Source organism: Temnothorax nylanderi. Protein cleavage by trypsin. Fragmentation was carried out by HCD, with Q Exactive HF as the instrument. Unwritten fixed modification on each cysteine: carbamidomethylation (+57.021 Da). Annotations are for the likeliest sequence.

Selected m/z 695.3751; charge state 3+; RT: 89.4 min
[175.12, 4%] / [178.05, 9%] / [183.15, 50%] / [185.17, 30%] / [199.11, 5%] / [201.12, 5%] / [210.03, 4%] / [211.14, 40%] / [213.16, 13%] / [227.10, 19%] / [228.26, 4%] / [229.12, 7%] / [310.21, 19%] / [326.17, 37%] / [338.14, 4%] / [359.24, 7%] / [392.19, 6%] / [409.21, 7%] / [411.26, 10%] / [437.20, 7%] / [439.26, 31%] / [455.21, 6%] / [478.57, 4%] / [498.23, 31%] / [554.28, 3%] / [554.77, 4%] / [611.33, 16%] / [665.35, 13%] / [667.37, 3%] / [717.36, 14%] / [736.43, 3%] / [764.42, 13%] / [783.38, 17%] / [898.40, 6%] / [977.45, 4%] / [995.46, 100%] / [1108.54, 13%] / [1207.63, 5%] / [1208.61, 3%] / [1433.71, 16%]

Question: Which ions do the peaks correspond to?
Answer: 175.12 y1; 359.24 y3; 611.33 y5; 783.38 y7; 392.19 y7(2+); 898.40 y8; 995.46 y9; 498.23 y9(2+); 1108.54 y10; 554.77 y10(2+); 1433.71 y13; 717.36 y13(2+); 213.16 b2; 310.21 b3; 977.45 y9-H2O; 185.17 a2; 183.15 int(PI-CO); 199.11 int(EP-CO); 201.12 int(VE-CO); 211.14 int(PI); 227.10 int(EP); 229.12 int(VE); 326.17 int(VEP); 439.26 int(PIVE); 455.21 int(VEPE); 665.35 int(PIVEPE)

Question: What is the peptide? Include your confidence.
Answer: IVPIVEPEVIPDGDHDLAR (99%)

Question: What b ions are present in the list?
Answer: b2 and b3.

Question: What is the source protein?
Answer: Fructose-bisphosphate aldolase (LOC112465093, A0A6J1R290, Temnothorax curvispinosus), residues 123 to 141; it is shared, with other genes numbering 1.

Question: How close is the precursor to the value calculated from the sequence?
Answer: From the calculated m/z, 695.3723, an error of +4.1 ppm follows.